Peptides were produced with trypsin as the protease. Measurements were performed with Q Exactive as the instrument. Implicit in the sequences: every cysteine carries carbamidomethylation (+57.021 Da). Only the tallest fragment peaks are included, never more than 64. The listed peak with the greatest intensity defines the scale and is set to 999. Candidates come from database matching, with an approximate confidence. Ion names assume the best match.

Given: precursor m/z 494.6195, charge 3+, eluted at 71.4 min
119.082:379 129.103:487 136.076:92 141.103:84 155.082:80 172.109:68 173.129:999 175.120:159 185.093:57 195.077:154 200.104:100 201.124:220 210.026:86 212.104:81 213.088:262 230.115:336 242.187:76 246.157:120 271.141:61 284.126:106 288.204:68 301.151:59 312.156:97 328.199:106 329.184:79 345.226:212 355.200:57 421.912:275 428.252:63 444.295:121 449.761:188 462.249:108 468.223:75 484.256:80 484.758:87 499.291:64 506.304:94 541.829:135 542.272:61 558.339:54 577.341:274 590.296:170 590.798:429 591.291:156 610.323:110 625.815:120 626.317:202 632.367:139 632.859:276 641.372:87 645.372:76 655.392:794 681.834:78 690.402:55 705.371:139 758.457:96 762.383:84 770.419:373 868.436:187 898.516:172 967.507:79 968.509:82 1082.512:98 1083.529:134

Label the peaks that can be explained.
mz,ion
175.120,y1 +R
246.157,y2 +A
345.226,y3 +V
444.295,y4 +V
558.339,y5 +N
655.392,y6 +P
328.199,y6(2+)
770.419,y7 +D
898.516,y8 +K
449.761,y8(2+)
506.304,y9(2+) +L
577.341,y11(2+) +AA
641.372,y12(2+) +Q
201.124,b2 +SL
329.184,b3 +Q
632.367,y12-H2O(2+)
632.859,y12-NH3(2+)
312.156,b3-NH3
645.372,b13-H2O(2+)
173.129,a2
172.109,internal-QA-CO
185.093,internal-DP-CO
200.104,internal-QA
212.104,internal-PN
213.088,internal-DP
242.187,internal-LK
271.141,internal-QAA
428.252,internal-ALKD

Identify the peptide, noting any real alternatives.
SLQAALKDPNVVAR
Certainty: 99%
Next best: nothing close
Likely interfering peptide: TQAPDVYDKWTR/3 at m/z 493.91, with b2 230.115, b3 301.151, y3 462.249, y5 705.371, y6 868.436, y7 967.507